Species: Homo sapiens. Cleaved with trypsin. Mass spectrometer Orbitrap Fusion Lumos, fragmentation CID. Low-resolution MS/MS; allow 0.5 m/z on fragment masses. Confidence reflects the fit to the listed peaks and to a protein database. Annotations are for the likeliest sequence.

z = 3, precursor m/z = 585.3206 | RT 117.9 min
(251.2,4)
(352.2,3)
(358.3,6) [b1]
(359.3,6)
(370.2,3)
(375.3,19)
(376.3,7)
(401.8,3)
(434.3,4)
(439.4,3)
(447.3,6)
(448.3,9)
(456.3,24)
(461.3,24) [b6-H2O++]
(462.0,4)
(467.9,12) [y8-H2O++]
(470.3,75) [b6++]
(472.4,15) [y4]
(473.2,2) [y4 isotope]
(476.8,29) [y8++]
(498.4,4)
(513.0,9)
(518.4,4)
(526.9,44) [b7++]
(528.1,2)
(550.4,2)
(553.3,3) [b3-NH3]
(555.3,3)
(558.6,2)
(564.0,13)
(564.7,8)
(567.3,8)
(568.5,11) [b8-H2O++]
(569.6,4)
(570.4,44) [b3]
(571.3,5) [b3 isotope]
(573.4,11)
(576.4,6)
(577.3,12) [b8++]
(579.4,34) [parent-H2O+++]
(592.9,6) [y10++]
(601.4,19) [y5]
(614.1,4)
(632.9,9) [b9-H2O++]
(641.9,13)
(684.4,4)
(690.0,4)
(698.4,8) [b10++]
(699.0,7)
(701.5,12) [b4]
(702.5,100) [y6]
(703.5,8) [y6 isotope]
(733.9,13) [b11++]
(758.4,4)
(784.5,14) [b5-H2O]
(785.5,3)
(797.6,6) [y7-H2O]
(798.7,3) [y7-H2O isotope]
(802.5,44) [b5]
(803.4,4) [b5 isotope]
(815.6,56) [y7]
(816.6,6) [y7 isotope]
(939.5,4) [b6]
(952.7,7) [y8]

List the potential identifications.
(tmt)-QPDMTHLTELALR
Certainty: 0.99

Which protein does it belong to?
VPS35 endosomal protein-sorting factor-like (VPS35L, Q7Z3J2), residues 944 to 956.

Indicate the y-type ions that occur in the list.
y4, y5, y6, y7, y8 and y10.

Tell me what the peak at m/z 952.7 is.
m/z 952.7 is identified as y8, representing the last 8 residues (HLTELALR), charge 1+.